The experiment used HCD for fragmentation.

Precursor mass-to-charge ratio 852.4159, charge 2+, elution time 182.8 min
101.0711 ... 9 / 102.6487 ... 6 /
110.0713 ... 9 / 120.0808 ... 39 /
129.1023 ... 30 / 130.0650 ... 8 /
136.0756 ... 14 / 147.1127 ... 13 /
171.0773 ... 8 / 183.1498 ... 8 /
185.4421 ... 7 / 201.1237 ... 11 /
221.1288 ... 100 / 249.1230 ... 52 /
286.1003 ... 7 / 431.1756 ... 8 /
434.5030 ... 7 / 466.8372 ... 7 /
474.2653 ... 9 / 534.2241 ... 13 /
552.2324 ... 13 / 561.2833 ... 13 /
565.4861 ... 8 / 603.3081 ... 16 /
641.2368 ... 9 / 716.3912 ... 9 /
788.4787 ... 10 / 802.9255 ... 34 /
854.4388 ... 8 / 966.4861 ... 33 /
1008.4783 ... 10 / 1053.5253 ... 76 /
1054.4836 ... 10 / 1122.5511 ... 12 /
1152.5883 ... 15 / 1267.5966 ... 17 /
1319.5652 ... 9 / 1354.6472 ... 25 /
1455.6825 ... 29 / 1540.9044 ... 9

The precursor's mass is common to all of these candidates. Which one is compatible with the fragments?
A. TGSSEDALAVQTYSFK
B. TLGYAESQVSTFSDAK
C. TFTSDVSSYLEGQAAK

It is C, TFTSDVSSYLEGQAAK.

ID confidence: high
Peak labels: 101.0711 (Q immonium); 120.0808 (F immonium); 129.1023 (y1-H2O); 136.0756 (Y immonium); 147.1127 (y1); 201.1237 (y2-NH3); 221.1288 (a2); 249.1230 (b2); 474.2653 (y5); 534.2241 (b5-H2O); 552.2324 (b5); 603.3081 (y6); 716.3912 (y7); 966.4861 (y9); 1053.5253 (y10); 1152.5883 (y11); 1354.6472 (y13); 1455.6825 (y14)